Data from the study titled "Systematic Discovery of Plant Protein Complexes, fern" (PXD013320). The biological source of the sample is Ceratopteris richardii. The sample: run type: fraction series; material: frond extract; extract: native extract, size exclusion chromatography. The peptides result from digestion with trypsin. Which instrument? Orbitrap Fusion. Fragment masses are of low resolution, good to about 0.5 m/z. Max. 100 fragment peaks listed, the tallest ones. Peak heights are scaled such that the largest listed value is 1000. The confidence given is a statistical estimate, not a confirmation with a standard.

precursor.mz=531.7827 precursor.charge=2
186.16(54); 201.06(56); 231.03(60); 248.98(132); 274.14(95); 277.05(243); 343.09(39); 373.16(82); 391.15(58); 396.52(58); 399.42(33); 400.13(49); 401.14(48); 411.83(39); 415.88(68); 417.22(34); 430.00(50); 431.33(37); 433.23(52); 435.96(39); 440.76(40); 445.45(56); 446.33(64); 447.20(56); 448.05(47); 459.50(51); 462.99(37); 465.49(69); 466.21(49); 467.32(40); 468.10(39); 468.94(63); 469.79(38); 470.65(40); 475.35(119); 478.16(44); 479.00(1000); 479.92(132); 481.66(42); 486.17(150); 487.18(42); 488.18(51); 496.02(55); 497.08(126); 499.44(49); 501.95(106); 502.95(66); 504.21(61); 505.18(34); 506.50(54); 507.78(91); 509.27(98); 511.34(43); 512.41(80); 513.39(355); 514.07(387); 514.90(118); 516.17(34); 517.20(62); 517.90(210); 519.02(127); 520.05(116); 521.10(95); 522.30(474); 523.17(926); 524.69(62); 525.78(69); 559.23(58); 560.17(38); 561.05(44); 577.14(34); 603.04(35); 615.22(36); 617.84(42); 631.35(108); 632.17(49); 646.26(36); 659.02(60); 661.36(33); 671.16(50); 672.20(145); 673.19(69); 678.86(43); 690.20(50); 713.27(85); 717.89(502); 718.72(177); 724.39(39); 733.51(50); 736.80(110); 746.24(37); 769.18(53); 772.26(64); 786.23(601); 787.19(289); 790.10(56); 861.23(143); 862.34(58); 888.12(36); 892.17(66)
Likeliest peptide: FENGELVVR
P(correct): 99%
Runners-up: none found
Elemental formula: C47H75N13O15
Calculated mass: 1061.5506 Da
Share of listed intensity explained: 24%
Cleavages seen: 6 of 8
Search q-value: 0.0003
Protein match: NADP-dependent oxidoreductase domain-containing protein (KP509_12G090200, A0A8T2TQP6)
Position in protein: 73-81
Protein's organism: Ceratopteris richardii
Peak assignments: 248.98 [a2], 274.14 [y2], 277.05 [b2], 373.16 [y3], 391.15 [b3], 430.00 [b4-H2O], 486.17 [y4], 487.18 [y4 13C], 522.30 [parent-H2O^2+], 577.14 [b5], 615.22 [y5], 672.20 [y6 or b6-H2O], 690.20 [b6], 772.26 [b7-NH3], 786.23 [y7], 787.19 [y7 13C]